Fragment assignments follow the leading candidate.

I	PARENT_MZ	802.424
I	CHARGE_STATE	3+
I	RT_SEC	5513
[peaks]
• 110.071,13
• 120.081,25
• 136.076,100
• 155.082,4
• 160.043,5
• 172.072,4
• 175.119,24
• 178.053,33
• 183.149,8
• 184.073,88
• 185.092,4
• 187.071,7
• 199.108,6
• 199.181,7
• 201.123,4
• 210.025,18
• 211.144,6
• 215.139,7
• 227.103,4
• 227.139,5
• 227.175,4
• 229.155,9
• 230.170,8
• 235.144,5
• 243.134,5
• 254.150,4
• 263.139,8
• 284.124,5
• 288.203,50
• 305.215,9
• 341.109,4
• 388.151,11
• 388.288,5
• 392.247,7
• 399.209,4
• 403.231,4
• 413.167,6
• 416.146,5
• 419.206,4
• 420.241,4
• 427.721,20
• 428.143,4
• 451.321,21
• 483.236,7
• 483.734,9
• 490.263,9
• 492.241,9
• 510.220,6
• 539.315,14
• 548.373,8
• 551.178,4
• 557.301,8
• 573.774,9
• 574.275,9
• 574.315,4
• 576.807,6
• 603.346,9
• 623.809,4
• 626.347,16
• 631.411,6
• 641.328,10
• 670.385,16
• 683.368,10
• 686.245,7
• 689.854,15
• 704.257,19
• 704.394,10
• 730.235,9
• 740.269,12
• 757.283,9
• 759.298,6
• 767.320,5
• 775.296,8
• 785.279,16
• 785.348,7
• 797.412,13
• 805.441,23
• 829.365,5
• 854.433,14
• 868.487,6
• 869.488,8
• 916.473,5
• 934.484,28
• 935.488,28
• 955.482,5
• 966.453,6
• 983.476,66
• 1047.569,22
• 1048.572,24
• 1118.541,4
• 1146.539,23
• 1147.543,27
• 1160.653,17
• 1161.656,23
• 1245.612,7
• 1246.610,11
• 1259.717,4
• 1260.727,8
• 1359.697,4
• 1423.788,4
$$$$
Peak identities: 175.119 -> y1, 288.203 -> y2, 403.231 -> y3, 490.263 -> y4, 603.346 -> y5, 704.394 -> y6, 805.441 -> y7, 934.484 -> y8, 1047.569 -> y9, 1160.653 -> y10, 1259.717 -> y11, 392.247 -> b1, 539.315 -> b2, 626.347 -> b3, 683.368 -> b4, 797.412 -> b5, 854.433 -> b6, 983.476 -> b7, 1146.539 -> b8, 1245.612 -> b9, 916.473 -> y8-H2O, 966.453 -> b7-NH3, 955.482 -> a7, 1118.541 -> a8, 172.072 -> internal-GN, 187.071 -> internal-GE, 199.181 -> internal-LL-CO, 201.123 -> internal-LS, 215.139 -> internal-TL, 227.175 -> internal-LL, 235.144 -> internal-YV-CO, 243.134 -> internal-LE, 263.139 -> internal-YV, 120.081 -> Imm-F, 136.076 -> Imm-Y, 305.215 -> cleaved tag, 935.488 -> y8 iso1, 1048.572 -> y9 iso1, 1147.543 -> b8 iso1, 1161.656 -> y10 iso1
Sequence: (tmtpro)-SFSGNGEYVLLETTLSDLR
Chance of being right: 0.99
Other contenders: n/a
Theoretical neutral mass: 2404.2447 Da; Bonds covered: 18 of 18; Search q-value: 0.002; Protein: Sushi domain-containing protein 2 (Susd2, Q9DBX3); Organism: Mus musculus

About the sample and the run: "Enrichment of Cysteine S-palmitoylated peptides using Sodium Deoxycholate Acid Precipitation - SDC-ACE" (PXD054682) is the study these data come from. Species in the dataset: Acyrthosiphon pisum and Mus musculus. The sample: material: tissue membrane protein fraction (pooled TMT mix of six tissues); tmt channels: kidney, heart, brain, liver, brown adipose tissue, white adipose tissue (2 replicates each), tissue mixture; extract: SDC-ACE enriched de-palmitoylated peptides; method: TMTpro labelling, high pH RP fractionation, Orbitrap Exploris 480, HCD; fraction: high pH fraction 05. Protease: trypsin. Ions fragmented via HCD.